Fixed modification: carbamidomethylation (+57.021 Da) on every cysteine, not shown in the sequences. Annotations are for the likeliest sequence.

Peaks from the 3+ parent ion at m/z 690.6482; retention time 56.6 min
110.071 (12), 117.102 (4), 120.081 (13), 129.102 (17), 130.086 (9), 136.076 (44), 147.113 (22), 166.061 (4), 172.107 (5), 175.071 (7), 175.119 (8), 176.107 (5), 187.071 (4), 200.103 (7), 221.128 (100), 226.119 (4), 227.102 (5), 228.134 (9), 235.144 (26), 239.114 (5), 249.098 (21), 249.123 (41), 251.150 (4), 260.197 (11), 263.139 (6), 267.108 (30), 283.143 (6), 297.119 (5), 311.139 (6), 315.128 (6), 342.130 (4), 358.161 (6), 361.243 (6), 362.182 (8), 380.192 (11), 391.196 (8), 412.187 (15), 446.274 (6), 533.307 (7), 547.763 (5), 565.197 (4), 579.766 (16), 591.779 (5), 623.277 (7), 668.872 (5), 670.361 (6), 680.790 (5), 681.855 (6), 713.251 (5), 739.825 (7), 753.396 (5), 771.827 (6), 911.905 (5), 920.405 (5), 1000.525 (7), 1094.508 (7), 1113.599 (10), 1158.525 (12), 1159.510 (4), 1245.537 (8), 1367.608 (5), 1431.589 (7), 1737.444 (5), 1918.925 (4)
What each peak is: imm H = 110.071, imm F = 120.081, y1-H2O = 129.102, y1-NH3 = 130.086, imm Y = 136.076, y1 = 147.113, internal-QA-CO = 172.107, internal-AD = 187.071, internal-QA = 200.103, a2 = 221.128, internal-PE = 227.102, internal-VQ = 228.134, internal-YV-CO = 235.144, b2 = 249.123, y2 = 260.197, internal-YV = 263.139, internal-FY-CO = 283.143, internal-FY = 311.139, internal-QAD = 315.128, internal-PED = 342.130, internal-YVQ = 391.196, b3 = 412.187, y3 = 446.274, y4 = 533.307, y9-CH4SO 2+ = 547.763, y9 2+ = 579.766, y10 2+ = 623.277, y5 = 670.361, y11 2+ = 680.790, internal-PEDM[Oxidation]HS = 713.251, y13-NH3 2+ = 771.827, y9 = 1158.525
Sequences that fit:
  TFYVQADSPEDM[Oxidation]HSWIK (confidence 99%)
PTMs: oxidation on M12 | Chemical formula: C93H132N22O30S | Monoisotopic mass: 2068.9200 Da | Cleavages seen: 10 of 16 | From protein: Pleckstrin homology domain-containing family A member 2 (PLEKHA2, Q9HB19) | Protein positions: 275-291 | Observed mass: 2068.923 Da

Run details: The sample was sourced from Homo sapiens. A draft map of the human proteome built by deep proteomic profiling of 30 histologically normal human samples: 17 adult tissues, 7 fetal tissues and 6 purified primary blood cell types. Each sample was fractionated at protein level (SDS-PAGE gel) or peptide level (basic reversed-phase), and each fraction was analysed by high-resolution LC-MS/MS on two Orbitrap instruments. Sample conditions: clinical group: histologically normal; time: adult; material: B cells; extract: basic reversed-phase peptide fractionation; method: basic reversed-phase fractionation, LTQ Orbitrap Elite; fraction: 10. The protein sample was treated with trypsin for digestion. The spectra were recorded with HCD fragmentation.